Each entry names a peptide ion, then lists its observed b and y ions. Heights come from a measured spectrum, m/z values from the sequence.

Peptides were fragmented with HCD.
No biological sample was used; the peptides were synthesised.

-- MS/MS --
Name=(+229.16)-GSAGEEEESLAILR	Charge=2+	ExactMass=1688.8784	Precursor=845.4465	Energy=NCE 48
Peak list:
(175.119,999)[y(1)]  (287.192,280)[b(1)]  (288.203,190)[y(2)]  (374.224,350)[b(2)]
(401.287,80)[y(3)]  (445.261,250)[b(3)]  (472.324,90)[y(4)]  (502.282,250)[b(4)]
(585.408,60)[y(5)]  (631.325,519)[b(5)]  (672.440,160)[y(6)]  (760.367,430)[b(6)]
(801.483,80)[y(7)]  (889.410,290)[b(7)]  (930.525,50)[y(8)]  (1018.453,200)[b(8)]
(1059.568,40)[y(9)]  (1105.485,170)[b(9)]  (1188.611,10)[y(10)]  (1218.569,30)[b(10)]
(1245.632,20)[y(11)]  (1289.606,20)[b(11)]  (1316.669,10)[y(12)]  (1515.774,20)[b(13)]

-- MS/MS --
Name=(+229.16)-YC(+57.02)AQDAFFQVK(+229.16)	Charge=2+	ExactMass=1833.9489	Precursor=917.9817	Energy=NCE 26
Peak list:
(376.276,879)[y(1)]  (393.234,360)[b(1)]  (475.344,320)[y(2)]  (553.264,250)[b(2)]
(603.403,250)[y(3)]  (624.301,190)[b(3)]  (750.471,310)[y(4)]  (752.360,240)[b(4)]
(867.387,999)[b(5)]  (897.540,230)[y(5)]  (938.424,290)[b(6)]  (968.577,819)[y(6)]
(1083.604,220)[y(7)]  (1085.492,330)[b(7)]  (1211.662,140)[y(8)]  (1232.561,250)[b(8)]
(1282.699,170)[y(9)]  (1360.619,300)[b(9)]  (1442.730,280)[y(10)]  (1459.688,330)[b(10)]

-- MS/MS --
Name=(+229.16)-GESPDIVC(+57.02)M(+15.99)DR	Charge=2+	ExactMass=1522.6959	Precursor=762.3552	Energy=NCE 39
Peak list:
(175.119,749)[y(1)]  (287.192,140)[b(1)]  (290.146,100)[y(2)]  (416.234,380)[b(2)]
(503.266,270)[b(3)]  (696.280,10)[y(5)]  (715.346,999)[b(5)]  (809.364,60)[y(6)]
(828.430,330)[b(6)]  (927.498,200)[b(7)]  (1021.444,10)[y(8)]  (1087.529,50)[b(8)]